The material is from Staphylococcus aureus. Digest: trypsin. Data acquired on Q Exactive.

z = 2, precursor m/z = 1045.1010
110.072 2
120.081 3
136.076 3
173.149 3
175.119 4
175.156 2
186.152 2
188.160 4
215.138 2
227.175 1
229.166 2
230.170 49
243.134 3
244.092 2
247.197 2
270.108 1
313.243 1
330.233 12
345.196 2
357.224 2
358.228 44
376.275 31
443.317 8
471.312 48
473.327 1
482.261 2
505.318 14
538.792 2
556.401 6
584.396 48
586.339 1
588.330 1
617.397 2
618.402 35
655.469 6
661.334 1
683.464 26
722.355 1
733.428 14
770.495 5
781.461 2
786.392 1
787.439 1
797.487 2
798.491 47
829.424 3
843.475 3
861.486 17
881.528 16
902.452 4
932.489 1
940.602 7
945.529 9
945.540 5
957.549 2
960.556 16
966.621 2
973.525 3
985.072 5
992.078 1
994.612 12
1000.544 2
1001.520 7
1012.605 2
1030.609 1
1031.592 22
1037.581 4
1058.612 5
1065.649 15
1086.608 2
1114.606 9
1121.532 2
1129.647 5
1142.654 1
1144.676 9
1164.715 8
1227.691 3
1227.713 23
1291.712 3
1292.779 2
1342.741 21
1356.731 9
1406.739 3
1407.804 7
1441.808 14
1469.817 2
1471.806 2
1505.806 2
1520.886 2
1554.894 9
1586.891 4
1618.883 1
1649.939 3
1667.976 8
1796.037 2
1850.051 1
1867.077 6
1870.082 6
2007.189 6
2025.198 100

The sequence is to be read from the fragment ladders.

At charge 2+, a precursor m/z of 1045.1010 gives a neutral mass of 2088.187 Da.

The y ladder begins at 19.018 (water plus a proton) and is read from the C-terminus:
y1 376.275: +357.257 = K(+229.16)
y2 505.318: +129.043 = E
y3 618.402: +113.084 = L/I
y4 733.428: +115.026 = D
y5 861.486: +128.058 = Q
y6 960.556: +99.070 = V
y7 1031.592: +71.036 = A
y8 1144.676: +113.084 = L/I
y9 1291.712: +147.036 = M(+15.99)
y10 1406.739: +115.027 = D
y11 1505.806: +99.067 = V
y12 1618.883: +113.077 = L/I
How far from the last y ion to MH+? 470.31 = a gap consistent with L/I + Q, after taking off the terminal +229.16

Reading from the N-terminal end, the b series starts at a proton (1.007):
b1 358.228: +357.221 = Q with the terminal +229.16
b2 471.312: +113.084 = L/I
b3 584.396: +113.084 = L/I
b4 683.464: +99.068 = V
b5 798.491: +115.027 = D
b6 945.529: +147.038 = M(+15.99)
b7 1058.612: +113.083 = L/I
b8 1129.647: +71.035 = A
b? 1471.806: +342.159 = a gap of unknown composition
MH+ - H2O - last b ion: 599.38 = a gap of unknown composition

Match: (+229.16)-QLLVDM(+15.99)IAVQDLEK(+229.16), calculated mass 2088.191 Da. The masses do not tell L from I, so that choice is not read from the ladders.

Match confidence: confident
Peak identities: y1 at 376.275 | y2 at 505.318 | y3 at 618.402 | y4 at 733.428 | y5 at 861.486 | y6 at 960.556 | y7 at 1031.592 | y8 at 1144.676 | y9 at 1291.712 | y10 at 1406.739 | y11 at 1505.806 | y12 at 1618.883 | b1 at 358.228 | b2 at 471.312 | b3 at 584.396 | b4 at 683.464 | b5 at 798.491 | b6 at 945.529 | b7 at 1058.612 | b8 at 1129.647 | b11 at 1471.806 | y5-H2O at 843.475 | y9-CH4SO at 1227.713 | y10-CH4SO at 1342.741 | y11-CH4SO at 1441.808 | y12-CH4SO at 1554.894 | y13-CH4SO at 1667.976 | b5-NH3 at 781.461 | b6-CH4SO at 881.528 | b7-CH4SO at 994.612 | b8-CH4SO at 1065.649 | b9-CH4SO at 1164.715 | b10-CH4SO at 1292.779 | b11-CH4SO at 1407.804 | b12-CH4SO at 1520.886 | b13-CH4SO at 1649.939 | a1 at 330.233 | a2 at 443.317 | a3 at 556.401 | a4 at 655.469 | a5 at 770.495 | a7 at 1030.609 | int. LE-CO at 215.138 | int. LL at 227.175 | int. LE at 243.134 | int. QD at 244.092 | whole tag at 230.170